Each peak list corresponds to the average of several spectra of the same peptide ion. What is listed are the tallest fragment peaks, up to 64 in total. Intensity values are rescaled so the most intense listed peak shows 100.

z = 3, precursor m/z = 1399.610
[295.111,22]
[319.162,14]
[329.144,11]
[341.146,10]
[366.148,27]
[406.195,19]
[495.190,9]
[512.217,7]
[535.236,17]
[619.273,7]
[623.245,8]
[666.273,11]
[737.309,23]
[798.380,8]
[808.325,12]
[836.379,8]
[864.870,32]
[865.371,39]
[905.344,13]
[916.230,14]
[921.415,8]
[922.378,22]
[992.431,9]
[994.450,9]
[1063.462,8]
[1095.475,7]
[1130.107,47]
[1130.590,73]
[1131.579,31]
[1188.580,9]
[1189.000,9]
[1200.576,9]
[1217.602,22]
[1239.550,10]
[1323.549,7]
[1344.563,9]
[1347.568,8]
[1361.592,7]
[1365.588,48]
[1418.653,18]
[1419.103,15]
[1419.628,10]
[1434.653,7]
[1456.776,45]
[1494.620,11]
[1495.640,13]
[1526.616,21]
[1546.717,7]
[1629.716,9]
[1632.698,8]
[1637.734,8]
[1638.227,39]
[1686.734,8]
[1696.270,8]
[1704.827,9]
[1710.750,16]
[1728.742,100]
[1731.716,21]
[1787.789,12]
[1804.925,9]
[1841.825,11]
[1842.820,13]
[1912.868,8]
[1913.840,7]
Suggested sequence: MYAEQGGANPDQVLNMTWN(deam)YAIPHEPSSEEVAMESN(deam)GK
ID confidence: 70%
Next best: MYAEQGGANPDQVLN(deam)MTWNYAIPHEPSSEEVAMESN(deam)GK [30%]
The peaks do not settle the modification site.
Protein match: Formate dehydrogenase-O major subunit (fdoG, P32176)
Residues: 663-700
What each peak is for the first candidate: b2+ 295.11, y3+ 319.16, internal AEQ 329.14, internal PDQ 341.15, b3+ 366.15, y4+ 406.20, b4+ 495.19, y5+ 535.24, b5+ 623.25, y6+ 666.27, b7+ 737.31, b8+ 808.33, y8+ 836.38, y16++ 864.87, y16++ isotope 865.37, b9-NH3+ 905.34, y17++ 921.42, b9+ 922.38, y21++ 1189.00, y22++ 1239.55, b13-NH3+ 1344.56, y13-H2O+ 1347.57, b13+ 1361.59, y13+ 1365.59, y25++ 1418.65, y14+ 1494.62, y14+ isotope 1495.64, y29-NH3++ 1629.72, y29++ 1638.23, y30-NH3++ 1686.73, y16-H2O+ 1710.75, y16+ 1728.74, y33++ 1787.79, y17+ 1841.83, y34-H2O++ 1842.82, y18+ 1912.87, y18+ isotope 1913.84

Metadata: The material is from Escherichia coli. The peptide ions were fragmented by HCD.